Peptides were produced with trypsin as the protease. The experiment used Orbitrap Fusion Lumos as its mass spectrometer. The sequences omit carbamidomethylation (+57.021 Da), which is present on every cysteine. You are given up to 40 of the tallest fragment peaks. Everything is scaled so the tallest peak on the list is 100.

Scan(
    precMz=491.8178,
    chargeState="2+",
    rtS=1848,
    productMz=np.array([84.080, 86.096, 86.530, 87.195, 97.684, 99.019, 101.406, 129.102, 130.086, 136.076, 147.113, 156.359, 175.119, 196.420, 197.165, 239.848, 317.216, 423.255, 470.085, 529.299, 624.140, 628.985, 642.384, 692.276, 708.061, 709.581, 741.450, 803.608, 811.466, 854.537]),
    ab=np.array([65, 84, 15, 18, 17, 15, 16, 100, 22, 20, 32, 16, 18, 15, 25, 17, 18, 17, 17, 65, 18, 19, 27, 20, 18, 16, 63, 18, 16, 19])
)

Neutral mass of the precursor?
First m/z − 1.00728, then × 2: 981.621 Da.

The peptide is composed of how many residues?
Length: 9 residues.

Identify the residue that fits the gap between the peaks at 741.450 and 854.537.
A difference of 113.087 is observed; it matches leucine or isoleucine (L/I), residue mass 113.084.

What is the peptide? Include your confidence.
KIVLPDGLK (secure, 99%)

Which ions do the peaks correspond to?
* 147.113 = y1
* 317.216 = y3
* 529.299 = y5
* 642.384 = y6
* 741.450 = y7
* 854.537 = y8
* 129.102 = y1-H2O
* 130.086 = y1-NH3
* 84.080 = immonium K-NH3
* 86.096 = immonium L/I